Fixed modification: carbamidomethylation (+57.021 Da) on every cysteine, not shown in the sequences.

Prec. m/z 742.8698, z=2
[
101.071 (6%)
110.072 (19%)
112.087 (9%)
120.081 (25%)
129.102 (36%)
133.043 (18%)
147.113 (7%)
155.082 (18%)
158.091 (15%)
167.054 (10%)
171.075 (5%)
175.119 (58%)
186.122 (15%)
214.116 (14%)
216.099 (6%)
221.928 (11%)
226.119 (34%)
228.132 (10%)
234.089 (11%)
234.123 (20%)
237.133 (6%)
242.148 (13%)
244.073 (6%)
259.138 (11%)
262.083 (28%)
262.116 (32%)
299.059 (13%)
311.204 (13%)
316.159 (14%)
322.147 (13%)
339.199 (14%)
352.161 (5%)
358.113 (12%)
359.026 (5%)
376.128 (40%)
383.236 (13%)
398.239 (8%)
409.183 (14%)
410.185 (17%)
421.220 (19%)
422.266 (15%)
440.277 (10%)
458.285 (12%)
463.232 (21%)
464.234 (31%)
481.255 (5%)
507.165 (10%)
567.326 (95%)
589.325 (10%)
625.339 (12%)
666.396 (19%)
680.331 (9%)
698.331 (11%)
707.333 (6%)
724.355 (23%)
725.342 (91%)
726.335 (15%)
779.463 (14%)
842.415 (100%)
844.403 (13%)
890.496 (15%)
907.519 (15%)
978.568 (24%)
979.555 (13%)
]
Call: CTNMAQLVPSHVK
Est. probability: 99%
Molecular formula: C62H105N19O19S2; Precursor mass error: -1.7 ppm; From protein: Epoxide hydrolase 1 (EPHX1, P07099); Position in protein: 232-244; Organism: Homo sapiens; Neutral mass: 1483.725 Da; Residues the ladder does not order: C1-T2, P9-S10, H11-V12
Peak annotations:
y1 147.11
y3 383.24
y5 567.33
y6 666.40
y7 779.46
y8 907.52
y9 978.57
b2 262.08
b3 376.13
b4 507.17
y1-H2O 129.10
y8-NH3 890.50
b2-H2O 244.07
b3-H2O 358.11
a1 133.04
a2 234.09
PSH internal 322.15
Imm-Q 101.07
Imm-H 110.07

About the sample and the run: organism=Homo sapiens. Conditions of this sample: material: liver tissue; method: LC-MS/MS, Q Exactive HF. Fragmentation = HCD.